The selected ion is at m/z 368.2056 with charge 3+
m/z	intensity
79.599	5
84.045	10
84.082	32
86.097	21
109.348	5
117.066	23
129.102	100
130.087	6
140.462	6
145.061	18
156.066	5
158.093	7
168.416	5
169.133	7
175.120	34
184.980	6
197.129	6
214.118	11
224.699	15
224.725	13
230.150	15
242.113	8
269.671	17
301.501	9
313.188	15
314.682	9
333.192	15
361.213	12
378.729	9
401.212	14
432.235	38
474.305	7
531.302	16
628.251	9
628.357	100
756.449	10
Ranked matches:
* SGTTKPVAWR | 0.99
Modifications: none
Molecular formula: C49H79N15O14
Theoretical neutral mass: 1101.5931 Da
Precursor mass error: +1.7 ppm
Share of listed intensity explained: 51%
Backbone bonds with an ion: 6 of 9
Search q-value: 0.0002
Neutral mass: 1101.595 Da
Stretches of unproven order: S1-G2, A8-W9
Peak labels:
| m/z | ion |
|---|---|
| 84.082 | immonium K-NH3 |
| 117.066 | a2 |
| 145.061 | b2 |
| 158.093 | y1-NH3 |
| 169.133 | internal-PV-CO |
| 175.120 | y1 |
| 197.129 | internal-PV |
| 230.150 | internal-TK |
| 314.682 | y5++ |
| 378.729 | y6++ |
| 432.235 | y3 |
| 531.302 | y4 |
| 628.357 | y5 |
| 756.449 | y6 |

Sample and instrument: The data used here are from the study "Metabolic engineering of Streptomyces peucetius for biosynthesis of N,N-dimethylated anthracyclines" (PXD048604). Origin (species): Streptomyces peucetius subsp. caesius. The proteins were cleaved with trypsin. The spectra come from Q Exactive HF, and fragmentation was by HCD.